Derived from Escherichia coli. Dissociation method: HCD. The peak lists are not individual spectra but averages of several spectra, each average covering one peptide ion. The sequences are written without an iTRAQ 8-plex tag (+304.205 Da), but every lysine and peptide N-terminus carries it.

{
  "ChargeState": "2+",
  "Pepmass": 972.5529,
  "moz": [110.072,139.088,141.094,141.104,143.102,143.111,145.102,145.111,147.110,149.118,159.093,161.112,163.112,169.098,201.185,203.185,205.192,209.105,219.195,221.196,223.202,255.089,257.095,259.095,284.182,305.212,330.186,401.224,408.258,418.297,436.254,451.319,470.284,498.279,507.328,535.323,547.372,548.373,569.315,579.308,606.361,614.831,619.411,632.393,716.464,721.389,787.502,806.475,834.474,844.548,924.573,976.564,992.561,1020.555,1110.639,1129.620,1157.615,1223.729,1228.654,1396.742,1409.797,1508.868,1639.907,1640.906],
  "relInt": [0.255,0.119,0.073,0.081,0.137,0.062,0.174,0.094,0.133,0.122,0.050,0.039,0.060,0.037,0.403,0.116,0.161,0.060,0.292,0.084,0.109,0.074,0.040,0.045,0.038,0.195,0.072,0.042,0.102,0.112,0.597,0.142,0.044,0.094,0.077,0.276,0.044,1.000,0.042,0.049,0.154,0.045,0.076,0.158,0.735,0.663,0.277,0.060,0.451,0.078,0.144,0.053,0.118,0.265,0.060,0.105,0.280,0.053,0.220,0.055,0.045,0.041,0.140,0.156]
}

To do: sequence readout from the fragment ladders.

The precursor's neutral mass is 1943.091 Da, given m/z 972.5529 and charge 2+.

y ions, from the C-terminus, starting at water plus a proton (19.018):
y1 451.319: +432.301 = K(+304.21)
y2 548.373: +97.054 = P
y3 619.411: +71.038 = A
y4 716.464: +97.053 = P
y5 787.502: +71.038 = A
y6 924.573: +137.071 = H
y7 1110.639: +186.066 = W
y8 1223.729: +113.090 = L/I
y ion 1409.797: +186.068 = a gap, perhaps W, or A + D, or E + G
y ion 1508.868: +99.071 = V
Last y -> MH+ (whole peptide): 435.23 = M with the terminal +304.21

In the b series, reading runs from the N-terminus and begins at a proton (1.007):
b1 436.254: +435.247 = M with the terminal +304.21
b2 535.323: +99.069 = V
b3 606.361: +71.038 = A
b4 721.389: +115.028 = D
b5 834.474: +113.085 = L/I
b6 1020.555: +186.081 = W
b7 1157.615: +137.060 = H
b8 1228.654: +71.039 = A
b10 1396.742: +168.088 = a gap, perhaps A + P
(MH+ - H2O) less the final b ion: 529.35 = a gap, perhaps K(+304.21) + P

The assignment is MVADLWHAPAPK, and calculation gives its mass as 1943.091 Da. These steps cannot tell L from I.

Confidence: confident, 99%
Marked peaks: 451.319 (y1), 548.373 (y2), 619.411 (y3), 716.464 (y4), 787.502 (y5), 924.573 (y6), 1110.639 (y7), 1223.729 (y8), 1409.797 (y10), 1508.868 (y11), 436.254 (b1), 535.323 (b2), 606.361 (b3), 721.389 (b4), 834.474 (b5), 1020.555 (b6), 1157.615 (b7), 579.308 (b7++), 1228.654 (b8), 614.831 (b8++), 1396.742 (b10), 408.258 (a1), 507.328 (a2), 806.475 (a5), 992.561 (a6), 1129.620 (a7), 141.104 (AP-CO internal), 169.098 (AP internal), 209.105 (HA internal), 110.072 (immonium H), 159.093 (immonium W), 305.212 (tag ion)